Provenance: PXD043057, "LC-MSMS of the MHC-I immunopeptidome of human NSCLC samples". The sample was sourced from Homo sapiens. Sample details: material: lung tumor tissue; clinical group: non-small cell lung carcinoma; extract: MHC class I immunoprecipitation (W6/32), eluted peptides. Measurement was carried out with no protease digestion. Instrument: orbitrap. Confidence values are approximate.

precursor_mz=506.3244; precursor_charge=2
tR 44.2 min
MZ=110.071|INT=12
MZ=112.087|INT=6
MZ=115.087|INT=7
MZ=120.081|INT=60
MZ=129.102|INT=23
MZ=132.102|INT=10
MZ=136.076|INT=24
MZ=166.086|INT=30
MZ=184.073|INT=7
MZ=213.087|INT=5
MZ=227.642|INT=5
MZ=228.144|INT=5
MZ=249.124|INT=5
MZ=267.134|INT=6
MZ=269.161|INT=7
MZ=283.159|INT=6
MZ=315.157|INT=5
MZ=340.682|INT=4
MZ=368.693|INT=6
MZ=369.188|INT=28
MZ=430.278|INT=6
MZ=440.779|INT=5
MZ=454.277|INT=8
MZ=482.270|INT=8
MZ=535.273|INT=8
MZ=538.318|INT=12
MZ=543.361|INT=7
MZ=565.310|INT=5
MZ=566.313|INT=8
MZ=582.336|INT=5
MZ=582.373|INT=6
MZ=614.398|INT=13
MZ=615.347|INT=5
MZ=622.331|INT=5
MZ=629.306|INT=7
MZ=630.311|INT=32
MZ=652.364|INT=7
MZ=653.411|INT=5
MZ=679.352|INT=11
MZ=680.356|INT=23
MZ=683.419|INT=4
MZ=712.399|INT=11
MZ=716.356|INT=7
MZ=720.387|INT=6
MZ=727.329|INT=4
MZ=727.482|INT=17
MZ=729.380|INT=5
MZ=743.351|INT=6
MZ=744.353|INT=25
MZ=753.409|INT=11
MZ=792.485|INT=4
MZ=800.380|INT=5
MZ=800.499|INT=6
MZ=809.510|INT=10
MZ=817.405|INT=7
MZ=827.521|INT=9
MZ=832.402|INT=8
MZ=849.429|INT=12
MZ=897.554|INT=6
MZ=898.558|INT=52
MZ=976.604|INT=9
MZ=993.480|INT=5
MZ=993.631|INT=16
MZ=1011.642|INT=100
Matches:
#1 QRLAIARAL (confidence 0.60)
#2 QRIAIARAL (confidence 0.20)
#3 QRIAIARAI (confidence 0.05)
Assigned peaks under the best match: 112.087 R-NH3 immonium | 132.102 y(1)+ | 430.278 y(4)+ | 440.779 b(8)++ | 543.361 y(5)+ | 582.373 b(5)+ | 614.398 y(6)+ | 653.411 b(6)+ | 727.482 y(7)+ | 792.485 b(7)-NH3+ | 809.510 b(7)+ | 1011.642 p+